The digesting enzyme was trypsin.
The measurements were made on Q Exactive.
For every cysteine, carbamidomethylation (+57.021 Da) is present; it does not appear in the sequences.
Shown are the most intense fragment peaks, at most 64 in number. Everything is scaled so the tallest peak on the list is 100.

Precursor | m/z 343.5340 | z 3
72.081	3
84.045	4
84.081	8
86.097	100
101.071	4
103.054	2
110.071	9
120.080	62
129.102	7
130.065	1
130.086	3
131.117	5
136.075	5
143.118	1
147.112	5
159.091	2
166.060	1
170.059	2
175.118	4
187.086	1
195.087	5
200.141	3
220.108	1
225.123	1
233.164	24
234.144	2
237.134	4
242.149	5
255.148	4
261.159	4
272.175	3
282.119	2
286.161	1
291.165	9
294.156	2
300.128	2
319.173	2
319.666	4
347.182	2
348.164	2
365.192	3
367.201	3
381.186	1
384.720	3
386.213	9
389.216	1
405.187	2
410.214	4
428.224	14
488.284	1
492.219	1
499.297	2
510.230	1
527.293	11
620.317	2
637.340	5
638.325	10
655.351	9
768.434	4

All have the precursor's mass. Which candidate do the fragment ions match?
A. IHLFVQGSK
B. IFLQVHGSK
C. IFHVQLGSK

B fits best. The b and y ion matches total 3 for A, 9 for B and 6 for C.

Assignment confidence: secure, 99%
Fragment ions: y1 at 147.112; y2 at 234.144; y3 at 291.165; y4 at 428.224; y5 at 527.293; y6 at 655.351; y7 at 768.434; y7++ at 384.720; b2 at 261.159; y1-H2O at 129.102; y1-NH3 at 130.086; y4-H2O at 410.214; y6-H2O at 637.340; y6-NH3 at 638.325; y6-H2O++ at 319.173; y6-NH3++ at 319.666; a2 at 233.164; int HG at 195.087; int VH at 237.134; int LQ at 242.149; int HGS at 282.119; int VHG at 294.156; int QVH at 365.192; int VHGS at 381.186; int FLQ at 389.216; int FLQV at 488.284; immonium V at 72.081; immonium Q-NH3 at 84.045; immonium K-NH3 at 84.081; immonium L/I at 86.097; immonium Q at 101.071; immonium H at 110.071; immonium F at 120.080